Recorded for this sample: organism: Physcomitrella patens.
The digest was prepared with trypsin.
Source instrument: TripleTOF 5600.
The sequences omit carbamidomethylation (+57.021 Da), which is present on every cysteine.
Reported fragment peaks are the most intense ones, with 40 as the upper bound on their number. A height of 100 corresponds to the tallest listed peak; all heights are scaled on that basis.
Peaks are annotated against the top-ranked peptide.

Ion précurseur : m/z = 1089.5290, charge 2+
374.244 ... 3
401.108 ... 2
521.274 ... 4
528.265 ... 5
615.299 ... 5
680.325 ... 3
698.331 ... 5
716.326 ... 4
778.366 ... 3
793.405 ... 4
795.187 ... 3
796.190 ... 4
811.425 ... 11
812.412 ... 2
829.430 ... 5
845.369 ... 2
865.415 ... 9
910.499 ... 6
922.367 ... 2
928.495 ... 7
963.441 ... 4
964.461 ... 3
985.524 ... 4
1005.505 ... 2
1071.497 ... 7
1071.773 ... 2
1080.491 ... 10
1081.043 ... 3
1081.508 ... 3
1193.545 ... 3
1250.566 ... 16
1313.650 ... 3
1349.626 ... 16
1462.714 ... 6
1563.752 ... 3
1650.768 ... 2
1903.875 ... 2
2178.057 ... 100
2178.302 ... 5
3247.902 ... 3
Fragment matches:
  374.244 y3
  521.274 y4
  528.265 b5
  615.299 b6
  698.331 b7-H2O
  778.366 y6
  811.425 b8-H2O
  829.430 b8
  865.415 y7
  910.499 b9-H2O
  928.495 b9
  964.461 y8
  985.524 b10
  1193.545 y10
  1250.566 y11
  1313.650 b13
  1349.626 y12
  1462.714 y13
  1563.752 y14
  1650.768 y15
  1903.875 b18
  2178.057 precursor
Possible identities:
  DGIELSTIVGNDVSEQM(ox)VQK	secure
Modified residues: oxidation on M17 | Chemical formula: C90H152N24O36S | Calculated monoisotopic mass: 2177.0522 Da | Explained intensity: 77% | Bonds covered: 12 of 19 | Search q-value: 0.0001 | Stretches of unproven order: D1-L5, N11-D12, E15-Q16, Q19-K20